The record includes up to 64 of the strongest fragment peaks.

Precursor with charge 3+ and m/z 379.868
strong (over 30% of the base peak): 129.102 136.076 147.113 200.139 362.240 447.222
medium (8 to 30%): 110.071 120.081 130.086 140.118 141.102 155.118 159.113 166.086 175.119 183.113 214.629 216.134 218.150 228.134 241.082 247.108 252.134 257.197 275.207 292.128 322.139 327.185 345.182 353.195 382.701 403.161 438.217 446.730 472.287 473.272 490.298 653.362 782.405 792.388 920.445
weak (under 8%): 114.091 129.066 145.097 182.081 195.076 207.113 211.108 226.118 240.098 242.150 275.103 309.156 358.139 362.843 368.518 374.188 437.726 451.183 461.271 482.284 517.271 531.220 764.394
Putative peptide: NLQEYQSKK
Confidence: 99%
Also possible: nothing close
Chemical formula: C49H80N14O17
Theoretical neutral mass: 1136.5826 Da
Intensity explained: 59%
Bonds covered: 7 of 8
Protein: Succinate--CoA ligase [GDP-forming] subunit beta, mitochondrial (SUCLG2, Q96I99)
Species: Homo sapiens
Measured neutral mass: 1136.582 Da
Residues whose order the peaks leave open: N1-L2
Annotated peaks: y1 at 147.113; y2 at 275.207; y3 at 362.240; y4 at 490.298; y5 at 653.362; y5++ at 327.185; y6 at 782.405; b2 at 228.134; y1-H2O at 129.102; y1-NH3 at 130.086; y2-H2O at 257.197; y4-H2O at 472.287; y4-NH3 at 473.272; y6-H2O at 764.394; y6-H2O++ at 382.701; y7-H2O++ at 446.730; y7-NH3++ at 447.222; b2-NH3 at 211.108; a2 at 200.139; precursor-NH3+++ at 374.188; internal-SK at 216.134; internal-LQ at 242.150; internal-YQ at 292.128; immonium Y at 136.076

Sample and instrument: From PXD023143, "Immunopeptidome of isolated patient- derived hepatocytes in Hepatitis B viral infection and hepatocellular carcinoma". The sample was sourced from Homo sapiens. The sample: extract: HLA-I bound peptides (immunoprecipitation). Digestion protocol: none (no protease). Mass spectrometer Orbitrap Fusion Lumos, fragmentation HCD.